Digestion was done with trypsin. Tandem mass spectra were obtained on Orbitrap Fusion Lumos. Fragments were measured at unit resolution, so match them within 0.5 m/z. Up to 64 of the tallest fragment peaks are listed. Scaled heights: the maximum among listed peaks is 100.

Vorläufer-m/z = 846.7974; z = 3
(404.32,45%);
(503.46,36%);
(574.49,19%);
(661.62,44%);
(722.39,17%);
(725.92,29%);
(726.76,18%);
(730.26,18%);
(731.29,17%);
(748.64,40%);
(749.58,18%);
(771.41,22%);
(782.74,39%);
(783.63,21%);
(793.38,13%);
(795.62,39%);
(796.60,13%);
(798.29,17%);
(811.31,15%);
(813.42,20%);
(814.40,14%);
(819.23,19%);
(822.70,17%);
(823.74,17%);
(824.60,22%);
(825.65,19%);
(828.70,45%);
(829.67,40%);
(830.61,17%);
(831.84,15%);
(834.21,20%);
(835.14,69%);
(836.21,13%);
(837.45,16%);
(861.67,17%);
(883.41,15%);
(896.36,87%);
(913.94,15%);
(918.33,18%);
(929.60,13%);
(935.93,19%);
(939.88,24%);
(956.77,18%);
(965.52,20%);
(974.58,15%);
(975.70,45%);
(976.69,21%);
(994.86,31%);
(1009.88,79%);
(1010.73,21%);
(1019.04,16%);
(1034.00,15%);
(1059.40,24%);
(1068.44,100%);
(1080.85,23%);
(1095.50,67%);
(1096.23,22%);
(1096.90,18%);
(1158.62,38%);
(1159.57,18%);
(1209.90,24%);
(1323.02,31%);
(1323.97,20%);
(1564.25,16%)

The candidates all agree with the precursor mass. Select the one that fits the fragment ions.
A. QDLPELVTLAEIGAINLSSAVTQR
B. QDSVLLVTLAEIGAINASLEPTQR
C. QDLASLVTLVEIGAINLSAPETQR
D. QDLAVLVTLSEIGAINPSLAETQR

QDLPELVTLAEIGAINLSSAVTQR, candidate A.

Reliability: 0.99
Labelled peaks:
* 1068.44 = b21++
* 896.36 = b17++
* 1009.88 = b20-H2O++ or b9
* 975.70 = y9
* 404.32 = y3
* 661.62 = y6
* 748.64 = y7
* 795.62 = b7
* 782.74 = b15++
* 503.46 = y4
* 1323.02 = b12
* 939.88 = b18++
* 1059.40 = b21-H2O++
* 1209.90 = b11
* 1080.85 = b10
* 976.69 = y9 iso1
* 1323.97 = b12 iso1
* 574.49 = y5
* 730.26 = y14++
* 749.58 = y7 iso1
* 861.67 = y8
* 1019.04 = b20++
* 796.60 = b7 iso1